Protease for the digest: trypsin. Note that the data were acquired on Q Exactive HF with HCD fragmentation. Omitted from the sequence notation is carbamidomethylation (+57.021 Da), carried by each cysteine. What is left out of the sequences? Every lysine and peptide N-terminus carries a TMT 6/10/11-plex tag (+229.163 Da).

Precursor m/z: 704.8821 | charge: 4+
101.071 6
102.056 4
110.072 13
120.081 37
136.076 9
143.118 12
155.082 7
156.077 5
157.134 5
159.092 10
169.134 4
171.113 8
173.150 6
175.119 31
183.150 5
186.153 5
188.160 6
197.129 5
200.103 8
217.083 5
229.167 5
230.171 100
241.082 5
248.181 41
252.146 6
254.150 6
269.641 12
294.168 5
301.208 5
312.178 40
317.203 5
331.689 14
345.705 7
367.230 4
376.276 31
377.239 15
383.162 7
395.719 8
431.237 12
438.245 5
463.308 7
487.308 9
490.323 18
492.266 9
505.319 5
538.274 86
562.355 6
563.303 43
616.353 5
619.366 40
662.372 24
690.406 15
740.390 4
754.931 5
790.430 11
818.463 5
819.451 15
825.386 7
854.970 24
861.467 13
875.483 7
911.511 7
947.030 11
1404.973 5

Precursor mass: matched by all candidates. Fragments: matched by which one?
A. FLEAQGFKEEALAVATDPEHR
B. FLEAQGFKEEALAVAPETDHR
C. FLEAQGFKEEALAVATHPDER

A - FLEAQGFKEEALAVATDPEHR. The b and y ion matches total 16 for A, 14 for B and 13 for C.

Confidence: very high
Fragment assignments: 230.171 is cleaved tag | 538.274 is y4 | 312.178 is y2 | 619.366 is b3 | 120.081 is Imm-F | 175.119 is y1 | 854.970 is b11++ | 490.323 is b2 | 377.239 is b1 | 690.406 is b4 | 819.451 is b10++ | 110.072 is Imm-H | 269.641 is y4++ | 143.118 is int. AV-CO | 947.030 is b13++ | 487.308 is int. KE | 200.103 is int. AQ | 171.113 is int. AV | 911.511 is b12++ | 875.483 is b6 | 825.386 is y7 | 562.355 is int. GFK | 101.071 is Imm-Q | 616.353 is int. KEE | 754.931 is b9++ | 818.463 is b5 | 294.168 is y2-H2O | 217.083 is int. TD | 102.056 is Imm-E